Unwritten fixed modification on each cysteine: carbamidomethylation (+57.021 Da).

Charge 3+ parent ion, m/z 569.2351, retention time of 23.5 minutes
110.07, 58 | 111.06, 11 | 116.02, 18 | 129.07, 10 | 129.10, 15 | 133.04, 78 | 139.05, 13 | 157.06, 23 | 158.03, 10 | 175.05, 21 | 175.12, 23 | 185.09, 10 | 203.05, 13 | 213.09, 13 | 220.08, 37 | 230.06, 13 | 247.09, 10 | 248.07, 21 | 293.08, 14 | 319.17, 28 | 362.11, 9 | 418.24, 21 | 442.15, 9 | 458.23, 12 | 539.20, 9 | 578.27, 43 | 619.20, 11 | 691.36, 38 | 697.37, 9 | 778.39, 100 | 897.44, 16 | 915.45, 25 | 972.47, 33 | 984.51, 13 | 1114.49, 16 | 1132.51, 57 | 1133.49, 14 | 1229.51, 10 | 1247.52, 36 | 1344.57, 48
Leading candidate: CSNPDCGHSLCVGSR
Assignment confidence: 99%
Modified residues: only the fixed ones
Elemental formula: C64H104N24O25S3
Precursor error: +4.0 ppm
Bond coverage: 12 of 14
Protein match: Isoleucine--tRNA ligase (ileS, A0AA87NP28)
Neutral mass: 1704.683 Da
Fragment annotation: imm(H) (110.07), a(1) (133.04), y(1) (175.12), internal PD-CO (185.09), internal PD (213.09), a(2) (220.08), b(2)-H2O (230.06), b(2) (248.07), y(3) (319.17), b(3) (362.11), y(4) (418.24), internal CGHS (442.15), y(8)^2 (458.23), y(5) (578.27), y(6) (691.36), y(7) (778.39), y(8)-H2O (897.44), y(8) (915.45), y(9) (972.47), y(10)-H2O (1114.49), y(10) (1132.51), y(11)-H2O (1229.51), y(11) (1247.52), y(12) (1344.57)

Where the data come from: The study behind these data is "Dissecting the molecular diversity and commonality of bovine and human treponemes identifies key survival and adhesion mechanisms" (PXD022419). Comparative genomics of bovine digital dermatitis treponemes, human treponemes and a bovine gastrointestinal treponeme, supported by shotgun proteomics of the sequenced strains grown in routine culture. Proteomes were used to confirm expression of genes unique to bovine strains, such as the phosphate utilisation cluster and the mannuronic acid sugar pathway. Experimental condition: material: cell pellet. Peptides were produced with trypsin as the protease. Instrument for these spectra: Q Exactive.